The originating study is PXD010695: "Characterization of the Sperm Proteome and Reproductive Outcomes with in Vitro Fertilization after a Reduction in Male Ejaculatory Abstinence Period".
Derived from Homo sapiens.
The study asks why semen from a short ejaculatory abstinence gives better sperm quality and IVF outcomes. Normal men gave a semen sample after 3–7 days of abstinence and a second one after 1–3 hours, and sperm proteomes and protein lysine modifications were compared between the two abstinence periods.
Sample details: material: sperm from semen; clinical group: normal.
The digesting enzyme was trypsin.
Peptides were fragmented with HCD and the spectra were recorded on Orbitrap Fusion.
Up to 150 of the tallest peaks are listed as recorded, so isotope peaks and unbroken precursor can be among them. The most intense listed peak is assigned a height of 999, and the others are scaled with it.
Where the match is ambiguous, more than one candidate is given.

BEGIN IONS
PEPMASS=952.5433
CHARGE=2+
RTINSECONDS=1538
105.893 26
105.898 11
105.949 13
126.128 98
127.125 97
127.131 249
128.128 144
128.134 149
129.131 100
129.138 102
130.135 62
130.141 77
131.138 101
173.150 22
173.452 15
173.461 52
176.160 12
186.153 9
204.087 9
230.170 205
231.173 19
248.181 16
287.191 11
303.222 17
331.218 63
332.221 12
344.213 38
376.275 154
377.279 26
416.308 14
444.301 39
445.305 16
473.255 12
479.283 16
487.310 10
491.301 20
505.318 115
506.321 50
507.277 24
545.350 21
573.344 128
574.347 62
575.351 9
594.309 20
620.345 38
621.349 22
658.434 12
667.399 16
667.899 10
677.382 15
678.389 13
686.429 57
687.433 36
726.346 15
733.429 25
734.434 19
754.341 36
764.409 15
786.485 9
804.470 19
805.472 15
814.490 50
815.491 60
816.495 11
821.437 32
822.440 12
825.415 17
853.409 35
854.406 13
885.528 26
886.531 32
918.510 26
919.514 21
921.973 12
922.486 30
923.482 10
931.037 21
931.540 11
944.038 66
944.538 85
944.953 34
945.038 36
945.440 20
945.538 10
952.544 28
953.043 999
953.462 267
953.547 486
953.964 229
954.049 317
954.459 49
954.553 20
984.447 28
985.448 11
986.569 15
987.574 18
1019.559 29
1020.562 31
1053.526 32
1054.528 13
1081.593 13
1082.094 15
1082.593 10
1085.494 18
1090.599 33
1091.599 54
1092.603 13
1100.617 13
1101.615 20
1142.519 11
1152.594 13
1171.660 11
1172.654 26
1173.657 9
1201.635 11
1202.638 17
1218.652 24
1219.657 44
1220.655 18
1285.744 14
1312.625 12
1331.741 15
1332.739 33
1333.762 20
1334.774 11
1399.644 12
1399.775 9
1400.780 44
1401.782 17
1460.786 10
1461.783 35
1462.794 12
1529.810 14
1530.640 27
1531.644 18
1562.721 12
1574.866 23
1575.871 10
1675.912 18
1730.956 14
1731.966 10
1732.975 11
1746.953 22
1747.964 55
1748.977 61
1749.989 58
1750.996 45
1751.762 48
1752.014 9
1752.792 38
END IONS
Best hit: (tmt)-TIEIQATNALDEK(tmt) (confident, 99%)
PTMs: a TMT 6/10/11-plex tag on the N-terminus and a TMT 6/10/11-plex tag on K13; Formula: C77[13C]8H144N18[15N]2O28; Calculated mass: 1903.0668 Da; Error: +2.8 ppm; Bond coverage: 12 of 12; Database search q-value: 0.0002; Protein match: Leucine zipper transcription factor-like protein 1 (LZTFL1, Q9NQ48); Position in protein: 170-182; Species: Homo sapiens; Residues the ladder does not order: none
Annotated peaks:
* 126.128 = tag reporter
* 127.125 = tag reporter
* 127.131 = tag reporter
* 128.128 = tag reporter
* 128.134 = tag reporter
* 129.131 = tag reporter
* 129.138 = tag reporter
* 130.135 = tag reporter
* 130.141 = tag reporter
* 131.138 = tag reporter
* 230.170 = cleaved tag
* 231.173 = cleaved tag isotope
* 303.222 = a1
* 331.218 = b1
* 332.221 = b1 isotope
* 376.275 = y1
* 377.279 = y1 isotope
* 416.308 = a2
* 444.301 = b2
* 445.305 = b2 isotope
* 487.310 = y2-H2O
* 505.318 = y2
* 506.321 = y2 isotope
* 545.350 = a3
* 573.344 = b3
* 574.347 = b3 isotope
* 575.351 = b3 2nd isotope
* 620.345 = y3
* 621.349 = y3 isotope
* 658.434 = a4
* 686.429 = b4
* 687.433 = b4 isotope
* 733.429 = y4
* 734.434 = y4 isotope
* 804.470 = y5
* 805.472 = y5 isotope
* 814.490 = b5
* 885.528 = b6
* 918.510 = y6
* 919.514 = y6 isotope
* 944.038 = precursor-NH3^2+
* 944.538 = precursor-NH3^2+ isotope
* 945.038 = precursor-NH3^2+ 2nd isotope
* 945.538 = precursor-NH3^2+ 3rd isotope
* 952.544 = precursor^2+
* 986.569 = b7
* 1019.559 = y7
* 1020.562 = y7 isotope
* 1090.599 = y8
* 1100.617 = b8
* 1171.660 = b9
* 1201.635 = y9-NH3
* 1218.652 = y9
* 1331.741 = y10
* 1399.775 = b11
* 1460.786 = y11